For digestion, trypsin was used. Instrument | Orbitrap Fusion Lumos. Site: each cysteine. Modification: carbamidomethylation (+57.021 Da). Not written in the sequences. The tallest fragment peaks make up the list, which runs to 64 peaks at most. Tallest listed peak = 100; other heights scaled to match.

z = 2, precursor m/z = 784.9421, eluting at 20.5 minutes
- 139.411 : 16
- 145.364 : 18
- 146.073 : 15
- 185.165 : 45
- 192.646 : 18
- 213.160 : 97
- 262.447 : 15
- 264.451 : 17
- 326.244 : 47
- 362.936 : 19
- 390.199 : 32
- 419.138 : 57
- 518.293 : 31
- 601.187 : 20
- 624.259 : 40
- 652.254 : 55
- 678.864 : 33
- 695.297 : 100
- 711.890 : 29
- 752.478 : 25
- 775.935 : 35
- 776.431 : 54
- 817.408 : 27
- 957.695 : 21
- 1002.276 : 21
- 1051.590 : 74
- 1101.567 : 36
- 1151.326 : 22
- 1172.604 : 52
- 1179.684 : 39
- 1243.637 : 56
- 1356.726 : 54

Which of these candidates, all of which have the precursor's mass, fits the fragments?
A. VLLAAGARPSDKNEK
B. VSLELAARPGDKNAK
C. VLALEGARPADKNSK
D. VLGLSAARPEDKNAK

The answer is A. Matching b and y ions: 14 for A, 1 for B, 5 for C and 4 for D.

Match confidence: very strong
Annotation:
m/z 213.16: b2
m/z 1051.59: b11
m/z 1243.64: y12
m/z 1356.73: y13
m/z 776.43: parent-NH3²⁺
m/z 1172.60: y11
m/z 326.24: b3
m/z 185.17: a2
m/z 1179.68: b12
m/z 1101.57: y10
m/z 775.94: parent-H2O²⁺
m/z 678.86: y13²⁺
m/z 390.20: y3
m/z 518.29: y4
m/z 711.89: b14²⁺
m/z 817.41: y7
m/z 752.48: b8